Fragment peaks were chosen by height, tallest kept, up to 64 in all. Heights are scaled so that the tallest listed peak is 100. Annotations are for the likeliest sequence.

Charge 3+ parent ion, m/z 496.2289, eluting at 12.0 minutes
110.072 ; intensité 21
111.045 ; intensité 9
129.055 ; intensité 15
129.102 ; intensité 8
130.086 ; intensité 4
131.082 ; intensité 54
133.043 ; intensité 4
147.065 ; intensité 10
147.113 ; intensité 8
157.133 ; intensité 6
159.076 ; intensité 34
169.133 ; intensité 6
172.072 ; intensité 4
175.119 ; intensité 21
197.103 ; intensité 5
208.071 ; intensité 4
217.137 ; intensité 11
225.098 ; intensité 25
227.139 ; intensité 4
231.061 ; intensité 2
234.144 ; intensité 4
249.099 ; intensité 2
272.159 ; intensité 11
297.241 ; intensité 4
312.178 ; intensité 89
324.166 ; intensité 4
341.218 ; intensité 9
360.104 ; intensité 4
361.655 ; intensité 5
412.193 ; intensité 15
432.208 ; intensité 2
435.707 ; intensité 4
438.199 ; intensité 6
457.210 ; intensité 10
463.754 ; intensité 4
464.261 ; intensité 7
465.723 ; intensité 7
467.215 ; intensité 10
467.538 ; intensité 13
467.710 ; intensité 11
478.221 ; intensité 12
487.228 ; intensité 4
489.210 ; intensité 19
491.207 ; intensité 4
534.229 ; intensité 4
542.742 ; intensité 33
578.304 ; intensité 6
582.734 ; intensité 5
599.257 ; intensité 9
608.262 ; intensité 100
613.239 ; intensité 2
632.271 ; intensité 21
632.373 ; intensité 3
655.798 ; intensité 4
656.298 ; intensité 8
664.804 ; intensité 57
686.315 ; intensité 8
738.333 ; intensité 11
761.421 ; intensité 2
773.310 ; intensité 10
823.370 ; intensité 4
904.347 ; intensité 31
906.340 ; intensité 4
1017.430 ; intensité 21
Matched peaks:
m/z 175.119: y1
m/z 312.178: y2
m/z 478.221: y7(2+)
m/z 542.742: y8(2+)
m/z 608.262: y9(2+)
m/z 664.804: y10(2+)
m/z 467.215: y11(3+)
m/z 159.076: b2
m/z 272.159: b3
m/z 534.229: y8-NH3(2+)
m/z 599.257: y9-H2O(2+)
m/z 655.798: y10-H2O(2+)
m/z 656.298: y10-NH3(2+)
m/z 131.082: a2
m/z 110.072: immonium H
Sequence: SAIMEENERDHR
Confidence in the match: very strong, 99%
Modified residues: none
Calculated monoisotopic mass: 1485.6630 Da
Error: +1.2 ppm
Share of listed intensity explained: 54%
Protein: Zinc finger and BTB domain-containing protein 1 (ZBTB1, Q9Y2K1)
Measured neutral mass: 1485.665 Da
Further peaks fit a co-eluting peptide: SHVC[Carbamidomethyl]EHC[Carbamidomethyl]NAAFR (3+, m/z 496.55): b2 225.098, b3 324.166, y4 464.261, y5 578.304, b5 613.239, y6 738.333

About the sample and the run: The sample was prepared from Homo sapiens. Digest: trypsin. Fragmented by HCD.